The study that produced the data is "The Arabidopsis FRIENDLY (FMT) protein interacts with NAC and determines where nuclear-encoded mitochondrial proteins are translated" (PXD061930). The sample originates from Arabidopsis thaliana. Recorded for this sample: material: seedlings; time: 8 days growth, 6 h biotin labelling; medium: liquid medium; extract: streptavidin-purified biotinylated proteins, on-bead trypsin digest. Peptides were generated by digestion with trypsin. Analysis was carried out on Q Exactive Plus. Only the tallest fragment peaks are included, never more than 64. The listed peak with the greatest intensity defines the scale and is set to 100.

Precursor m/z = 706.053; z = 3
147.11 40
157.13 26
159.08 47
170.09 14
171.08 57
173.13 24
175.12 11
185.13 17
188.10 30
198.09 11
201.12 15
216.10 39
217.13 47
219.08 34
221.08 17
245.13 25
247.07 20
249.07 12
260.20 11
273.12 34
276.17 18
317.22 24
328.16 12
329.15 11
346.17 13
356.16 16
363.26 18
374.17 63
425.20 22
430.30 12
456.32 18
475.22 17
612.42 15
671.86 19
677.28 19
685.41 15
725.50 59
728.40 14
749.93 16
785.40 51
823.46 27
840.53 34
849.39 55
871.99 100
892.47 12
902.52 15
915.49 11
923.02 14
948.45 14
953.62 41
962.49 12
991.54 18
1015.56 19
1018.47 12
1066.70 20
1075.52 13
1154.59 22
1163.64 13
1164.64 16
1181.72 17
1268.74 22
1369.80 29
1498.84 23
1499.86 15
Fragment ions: y(1) at 147.11; y(2) at 260.20; y(4) at 456.32; y(5) at 612.42; y(6) at 725.50; y(6)++ at 363.26; y(7) at 840.53; y(8) at 953.62; y(9) at 1066.70; y(10) at 1181.72; y(12) at 1369.80; y(12)++ at 685.41; y(13) at 1498.84; y(13)++ at 749.93; y(14)++ at 823.46; y(15)++ at 871.99; b(2) at 159.08; b(3) at 273.12; b(4) at 374.17; b(4)-H2O at 356.16; a(3) at 245.13; a(4) at 346.17; int. NT-CO at 188.10; int. NT-H2O at 198.09; int. NT at 216.10; int. TPFE at 475.22; int. PFETSD at 677.28
Candidates:
  SANTPFETSDILDLRPVIK: very likely
Formula: C94H154N24O31
Theoretical neutral mass: 2115.1212 Da
Share of listed intensity explained: 51%
Backbone bonds with an ion: 15 of 18
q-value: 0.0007
Termini: one end was not made by the enzyme
Stretches of unproven order: S1-A2, T8-S9, P16-V17